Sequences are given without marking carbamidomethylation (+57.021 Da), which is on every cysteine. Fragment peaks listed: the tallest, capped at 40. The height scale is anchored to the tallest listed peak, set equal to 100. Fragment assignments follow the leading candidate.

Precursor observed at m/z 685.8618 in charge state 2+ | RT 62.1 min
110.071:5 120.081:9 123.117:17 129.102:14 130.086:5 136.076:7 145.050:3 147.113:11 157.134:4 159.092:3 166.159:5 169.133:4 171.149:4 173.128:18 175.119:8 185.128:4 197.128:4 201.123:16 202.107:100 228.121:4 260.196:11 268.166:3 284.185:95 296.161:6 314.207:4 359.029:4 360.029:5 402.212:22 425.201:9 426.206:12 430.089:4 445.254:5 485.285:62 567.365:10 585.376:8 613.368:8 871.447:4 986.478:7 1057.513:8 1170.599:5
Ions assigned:
y1: 175.119
y5: 613.368
y7: 871.447
y8: 986.478
y9: 1057.513
y10: 1170.599
b2: 201.123
b3: 314.207
a2: 173.128
Best hit: TVLADEEPLLDR
Confidence: 0.90
Other candidates: none
Modified residues: none
Chemical formula: C59H99N15O22
Theoretical neutral mass: 1369.7089 Da
Explained intensity: 14%
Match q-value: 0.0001
Source protein: Diacylglycerol kinase theta (Dgkq, Q6P5E8)
Measured neutral mass: 1369.709 Da
Order not shown by the fragments: T1-V2, P8-D11

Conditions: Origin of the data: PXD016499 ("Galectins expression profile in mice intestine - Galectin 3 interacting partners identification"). Biological source: Mus musculus. Sample conditions: strain: C57BL/6; material: jejunum enterocytes. Digestion enzyme: trypsin. Ions fragmented via HCD.